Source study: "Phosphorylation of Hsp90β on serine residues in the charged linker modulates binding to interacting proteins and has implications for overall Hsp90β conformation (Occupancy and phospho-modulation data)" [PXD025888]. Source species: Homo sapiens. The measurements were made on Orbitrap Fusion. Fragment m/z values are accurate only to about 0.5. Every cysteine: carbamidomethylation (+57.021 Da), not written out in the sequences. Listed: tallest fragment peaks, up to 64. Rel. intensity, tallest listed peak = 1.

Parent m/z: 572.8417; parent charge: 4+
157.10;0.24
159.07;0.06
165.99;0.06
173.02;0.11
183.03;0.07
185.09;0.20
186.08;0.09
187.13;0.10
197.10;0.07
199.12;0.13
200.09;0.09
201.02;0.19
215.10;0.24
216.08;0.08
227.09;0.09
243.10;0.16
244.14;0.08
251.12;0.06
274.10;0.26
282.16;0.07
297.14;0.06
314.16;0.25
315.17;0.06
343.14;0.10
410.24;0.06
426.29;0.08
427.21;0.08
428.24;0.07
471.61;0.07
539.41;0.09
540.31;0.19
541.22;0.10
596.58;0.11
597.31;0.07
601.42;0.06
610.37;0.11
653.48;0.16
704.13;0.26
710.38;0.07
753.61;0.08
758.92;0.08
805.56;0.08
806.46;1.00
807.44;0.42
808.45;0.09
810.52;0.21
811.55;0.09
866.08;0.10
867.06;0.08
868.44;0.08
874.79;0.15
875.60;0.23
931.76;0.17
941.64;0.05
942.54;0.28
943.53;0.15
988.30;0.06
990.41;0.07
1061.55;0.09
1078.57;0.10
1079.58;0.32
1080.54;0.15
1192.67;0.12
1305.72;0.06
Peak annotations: 806.46 is y7 | 807.44 is y7 iso1 | 1079.58 is y9 | 942.54 is y8 | 704.13 is y12++ | 314.16 is b3 | 157.10 is a2 | 810.52 is y14++ | 185.09 is y1 or b2 | 540.31 is b5 | 931.76 is y16++ | 653.48 is y11++ | 943.53 is y8 iso1 | 1080.54 is y9 iso1 | 1192.67 is y10 | 610.37 is y5 | 866.08 is y15-H2O++ | 1078.57 is b10-H2O | 1061.55 is y9-H2O | 427.21 is b4 | 753.61 is y13++ | 282.16 is y2 | 410.24 is y3 | 988.30 is y17++ | 1305.72 is y11
Possible peptides:
  IAELLENVTLIHK(+8.01)PVSLQPR(+10.01) 99%
Elemental formula: C91[13C]12H176N22[15N]6O29
Theoretical neutral mass: 2287.3383 Da
Mass error: -0.3 ppm
Bond coverage: 14 of 19
Observed mass: 2287.338 Da
Residues whose order the peaks leave open: I1-E3, P14-V15, S16-L17, P19-R20